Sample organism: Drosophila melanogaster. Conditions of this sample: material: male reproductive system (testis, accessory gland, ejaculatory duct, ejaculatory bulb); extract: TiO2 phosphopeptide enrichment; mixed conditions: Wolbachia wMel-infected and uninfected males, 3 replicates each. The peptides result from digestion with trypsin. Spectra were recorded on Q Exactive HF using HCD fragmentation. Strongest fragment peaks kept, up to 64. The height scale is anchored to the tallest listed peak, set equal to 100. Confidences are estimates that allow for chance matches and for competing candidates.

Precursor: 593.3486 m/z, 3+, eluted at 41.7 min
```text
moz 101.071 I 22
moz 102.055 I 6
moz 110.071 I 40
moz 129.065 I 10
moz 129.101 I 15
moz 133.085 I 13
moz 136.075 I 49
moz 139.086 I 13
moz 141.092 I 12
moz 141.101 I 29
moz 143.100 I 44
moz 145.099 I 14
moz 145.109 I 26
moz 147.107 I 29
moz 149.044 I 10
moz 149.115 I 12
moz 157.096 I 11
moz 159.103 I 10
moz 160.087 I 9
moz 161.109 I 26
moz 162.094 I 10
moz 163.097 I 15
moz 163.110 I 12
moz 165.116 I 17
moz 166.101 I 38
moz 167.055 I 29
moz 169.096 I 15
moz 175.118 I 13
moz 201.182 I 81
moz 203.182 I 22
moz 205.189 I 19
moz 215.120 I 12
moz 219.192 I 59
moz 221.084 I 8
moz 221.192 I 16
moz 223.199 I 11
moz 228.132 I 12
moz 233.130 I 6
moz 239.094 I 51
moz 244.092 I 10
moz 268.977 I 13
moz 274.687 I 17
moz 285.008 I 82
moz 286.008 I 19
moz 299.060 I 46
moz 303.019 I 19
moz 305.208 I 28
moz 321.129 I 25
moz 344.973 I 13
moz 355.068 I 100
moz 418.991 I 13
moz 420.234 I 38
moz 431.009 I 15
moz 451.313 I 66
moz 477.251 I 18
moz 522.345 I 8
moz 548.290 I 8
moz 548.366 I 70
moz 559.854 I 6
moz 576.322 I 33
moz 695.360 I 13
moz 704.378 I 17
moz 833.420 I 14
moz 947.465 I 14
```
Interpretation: (itraq8)-N(deam)GVQENLGLPK(itraq8)
Match confidence: 0.99
Modifications: an iTRAQ 8-plex tag on the N-terminus, deamidation on N1 and an iTRAQ 8-plex tag on K11; Calculated monoisotopic mass: 1777.0195 Da; Bond coverage: 8 of 10; Protein: Malate dehydrogenase, mitochondrial (Mdh2, Q9VEB1); Residues: 297-307; Organism: Drosophila melanogaster
Annotated peaks:
```text
moz 101.071 I 22 id Q immonium
moz 102.055 I 6 id E immonium
moz 110.071 I 40 id ?
moz 129.065 I 10 id ?
moz 129.101 I 15 id ?
moz 133.085 I 13 id ?
moz 136.075 I 49 id ?
moz 139.086 I 13 id ?
moz 141.092 I 12 id ?
moz 141.101 I 29 id ?
moz 143.100 I 44 id ?
moz 145.099 I 14 id ?
moz 145.109 I 26 id ?
moz 147.107 I 29 id ?
moz 149.044 I 10 id ?
moz 149.115 I 12 id ?
moz 157.096 I 11 id ?
moz 159.103 I 10 id ?
moz 160.087 I 9 id ?
moz 161.109 I 26 id ?
moz 162.094 I 10 id ?
moz 163.097 I 15 id ?
moz 163.110 I 12 id ?
moz 165.116 I 17 id ?
moz 166.101 I 38 id ?
moz 167.055 I 29 id ?
moz 169.096 I 15 id ?
moz 175.118 I 13 id ?
moz 201.182 I 81 id ?
moz 203.182 I 22 id ?
moz 205.189 I 19 id ?
moz 215.120 I 12 id ?
moz 219.192 I 59 id ?
moz 221.084 I 8 id ?
moz 221.192 I 16 id ?
moz 223.199 I 11 id ?
moz 228.132 I 12 id ?
moz 233.130 I 6 id ?
moz 239.094 I 51 id ?
moz 244.092 I 10 id ?
moz 268.977 I 13 id ?
moz 274.687 I 17 id y2++
moz 285.008 I 82 id ?
moz 286.008 I 19 id ?
moz 299.060 I 46 id ?
moz 303.019 I 19 id ?
moz 305.208 I 28 id tag ion
moz 321.129 I 25 id ?
moz 344.973 I 13 id ?
moz 355.068 I 100 id ?
moz 418.991 I 13 id ?
moz 420.234 I 38 id b1
moz 431.009 I 15 id ?
moz 451.313 I 66 id y1
moz 477.251 I 18 id b2
moz 522.345 I 8 id ?
moz 548.290 I 8 id ?
moz 548.366 I 70 id y2
moz 559.854 I 6 id ?
moz 576.322 I 33 id b3
moz 695.360 I 13 id ?
moz 704.378 I 17 id b4
moz 833.420 I 14 id b5
moz 947.465 I 14 id b6
```